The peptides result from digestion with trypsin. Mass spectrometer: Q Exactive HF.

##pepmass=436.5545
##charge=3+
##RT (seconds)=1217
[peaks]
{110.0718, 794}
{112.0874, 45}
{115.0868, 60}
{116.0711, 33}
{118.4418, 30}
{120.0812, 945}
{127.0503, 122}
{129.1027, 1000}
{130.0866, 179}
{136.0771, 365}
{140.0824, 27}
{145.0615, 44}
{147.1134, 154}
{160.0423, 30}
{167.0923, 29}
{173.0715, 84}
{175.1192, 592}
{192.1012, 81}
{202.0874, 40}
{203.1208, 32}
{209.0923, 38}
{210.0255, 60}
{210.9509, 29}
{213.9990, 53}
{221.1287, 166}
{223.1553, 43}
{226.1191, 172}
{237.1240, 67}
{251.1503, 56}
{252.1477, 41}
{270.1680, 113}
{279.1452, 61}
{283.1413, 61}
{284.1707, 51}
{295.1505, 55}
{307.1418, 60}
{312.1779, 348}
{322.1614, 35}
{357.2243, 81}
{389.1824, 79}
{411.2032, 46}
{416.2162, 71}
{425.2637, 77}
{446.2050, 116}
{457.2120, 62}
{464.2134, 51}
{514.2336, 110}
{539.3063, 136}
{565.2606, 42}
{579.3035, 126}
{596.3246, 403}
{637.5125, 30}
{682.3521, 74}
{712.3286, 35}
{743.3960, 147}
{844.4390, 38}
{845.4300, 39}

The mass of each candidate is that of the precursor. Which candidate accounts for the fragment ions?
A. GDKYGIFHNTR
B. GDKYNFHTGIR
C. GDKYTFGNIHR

Answer C: GDKYTFGNIHR. b and y ions matched in the spectrum: 3 for A, 3 for B and 10 for C.

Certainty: high, 99%
Ion assignments: immonium H 110.0718; immonium R-NH3 112.0874; immonium F 120.0812; immonium Y 136.0771; a2 145.0615; y1 175.1192; int IH-CO 223.1553; int IH 251.1503; b3-H2O 283.1413; y2-NH3 295.1505; y2 312.1779; y3 425.2637; b4-H2O 446.2050; b4 464.2134; y4 539.3063; b5 565.2606; y5-NH3 579.3035; y5 596.3246; b6 712.3286; y6 743.3960; y7 844.4390